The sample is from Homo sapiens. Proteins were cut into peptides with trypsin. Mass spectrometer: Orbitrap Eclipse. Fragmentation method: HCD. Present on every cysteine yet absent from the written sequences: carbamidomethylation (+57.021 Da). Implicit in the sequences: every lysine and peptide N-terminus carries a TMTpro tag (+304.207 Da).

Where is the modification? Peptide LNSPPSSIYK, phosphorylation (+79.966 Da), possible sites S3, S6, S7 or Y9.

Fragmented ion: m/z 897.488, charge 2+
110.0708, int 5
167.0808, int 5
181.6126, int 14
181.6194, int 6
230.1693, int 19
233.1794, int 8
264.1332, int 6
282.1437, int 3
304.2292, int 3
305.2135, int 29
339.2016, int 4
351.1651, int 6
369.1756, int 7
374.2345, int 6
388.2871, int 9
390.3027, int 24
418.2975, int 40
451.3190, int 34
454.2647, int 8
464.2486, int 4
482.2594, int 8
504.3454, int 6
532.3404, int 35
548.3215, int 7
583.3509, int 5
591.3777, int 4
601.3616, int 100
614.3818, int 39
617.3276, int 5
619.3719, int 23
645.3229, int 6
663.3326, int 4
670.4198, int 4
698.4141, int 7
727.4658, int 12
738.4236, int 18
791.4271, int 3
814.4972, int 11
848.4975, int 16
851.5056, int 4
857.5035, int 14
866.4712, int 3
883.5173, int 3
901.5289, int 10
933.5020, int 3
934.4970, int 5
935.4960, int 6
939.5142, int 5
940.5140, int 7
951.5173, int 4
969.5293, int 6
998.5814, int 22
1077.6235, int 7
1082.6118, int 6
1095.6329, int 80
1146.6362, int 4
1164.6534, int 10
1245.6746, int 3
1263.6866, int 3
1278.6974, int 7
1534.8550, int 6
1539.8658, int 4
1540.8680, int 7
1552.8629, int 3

On the basis of y5 at 901.5289, y6 at 998.5814 and y7 at 1095.6329, the site that fits is S3, not S6. ion(s): y4 at 814.4972, y6 at 998.5814 and y7 at 1095.6329 | fits: S3 | does not fit: S7. Judged by y2 at 614.3818, y6 at 998.5814 and y7 at 1095.6329, the fit is to S3 and not to Y9. The modification is on S3: LNS(+79.97)PPSSIYK.

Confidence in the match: 0.99
Peak annotations: internal PPS-18 at 264.13, internal PPS at 282.14, cleaved tag at 305.21, internal PPSS at 369.18, a1 at 390.30, b1 at 418.30, y1 at 451.32, internal PPSSI at 482.26, a2 at 504.35, b2 at 532.34, y7(2+) at 548.32, b3-98 at 601.36, y2 at 614.38, internal PPSSIY at 645.32, b4-98 at 698.41, y3 at 727.47, y4 at 814.50, parent-98(2+) at 848.50, y5-18 at 883.52, y5 at 901.53, b7-98 at 969.53, y6 at 998.58, y7-18 at 1077.62, b8-98 at 1082.61, y7 at 1095.63, y8-98 at 1164.65, b9-98 at 1245.67, y9-98 at 1278.70